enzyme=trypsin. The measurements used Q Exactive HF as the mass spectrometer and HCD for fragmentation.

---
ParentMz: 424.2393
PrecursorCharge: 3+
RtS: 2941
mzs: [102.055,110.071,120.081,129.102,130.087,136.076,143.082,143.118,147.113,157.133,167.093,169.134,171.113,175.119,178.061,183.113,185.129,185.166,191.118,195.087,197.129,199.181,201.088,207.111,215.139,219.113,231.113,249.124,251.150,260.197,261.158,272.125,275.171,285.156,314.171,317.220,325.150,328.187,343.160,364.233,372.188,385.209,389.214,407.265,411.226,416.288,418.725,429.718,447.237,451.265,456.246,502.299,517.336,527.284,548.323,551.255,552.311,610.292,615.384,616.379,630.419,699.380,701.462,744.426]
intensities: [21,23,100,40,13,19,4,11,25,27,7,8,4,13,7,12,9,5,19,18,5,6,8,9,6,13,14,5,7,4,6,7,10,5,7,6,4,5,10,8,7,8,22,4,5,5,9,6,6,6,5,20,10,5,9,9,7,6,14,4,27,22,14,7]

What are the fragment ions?
y1-H2O at 129.102 | a2 at 157.133 | y1 at 147.113 | y4 at 389.214 | immonium E at 102.055 | y5 at 502.299 | y6 at 615.384 | y1-NH3 at 130.087 | int EAAA at 343.160 | y3 at 275.171 | b2 at 185.129 | b4 at 385.209 | y4-NH3 at 372.188 | y7 at 744.426 | int EAA at 272.125 | b3 at 314.171 | b6 at 527.284 | b5 at 456.246 | int ING at 285.156

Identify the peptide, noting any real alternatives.
AIEAAAELINGAK (firm, 99%)

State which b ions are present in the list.
b2, b3, b4, b5 and b6.